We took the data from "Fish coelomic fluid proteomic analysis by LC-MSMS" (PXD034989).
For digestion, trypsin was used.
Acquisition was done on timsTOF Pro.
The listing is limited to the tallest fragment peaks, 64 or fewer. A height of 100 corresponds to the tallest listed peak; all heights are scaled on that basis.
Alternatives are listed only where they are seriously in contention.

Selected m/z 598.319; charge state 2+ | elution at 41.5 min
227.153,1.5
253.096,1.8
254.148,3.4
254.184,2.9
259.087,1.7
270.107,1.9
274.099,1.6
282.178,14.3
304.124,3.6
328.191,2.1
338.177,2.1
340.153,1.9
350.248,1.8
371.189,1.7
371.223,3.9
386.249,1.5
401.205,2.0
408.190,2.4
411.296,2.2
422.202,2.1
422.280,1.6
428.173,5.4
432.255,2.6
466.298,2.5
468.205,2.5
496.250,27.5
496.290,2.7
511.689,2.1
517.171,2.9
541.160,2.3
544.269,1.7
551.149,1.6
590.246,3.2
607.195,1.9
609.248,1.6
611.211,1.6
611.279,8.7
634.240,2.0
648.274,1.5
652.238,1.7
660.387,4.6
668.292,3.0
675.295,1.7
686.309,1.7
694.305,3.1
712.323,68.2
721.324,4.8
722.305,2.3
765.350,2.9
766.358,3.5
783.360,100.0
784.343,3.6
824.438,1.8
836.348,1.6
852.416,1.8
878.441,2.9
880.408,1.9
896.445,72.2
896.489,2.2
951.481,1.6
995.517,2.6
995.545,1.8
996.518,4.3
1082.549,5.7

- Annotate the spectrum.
  338.177 -> y2, 496.250 -> y4, 611.279 -> y5, 712.323 -> y6, 783.360 -> y7, 896.445 -> y8, 995.517 -> y9, 1082.549 -> y10, 408.190 -> y3-NH3, 694.305 -> y6-H2O, 765.350 -> y7-H2O, 878.441 -> y8-H2O, 282.178 -> b3-H2O, 466.298 -> b5-H2O

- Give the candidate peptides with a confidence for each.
  LSVIATDASYR [99%]

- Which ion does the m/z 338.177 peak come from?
  m/z 338.177 is assigned as y2, that is, the last 2 residues (YR), charge 1+.

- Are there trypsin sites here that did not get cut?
  None present.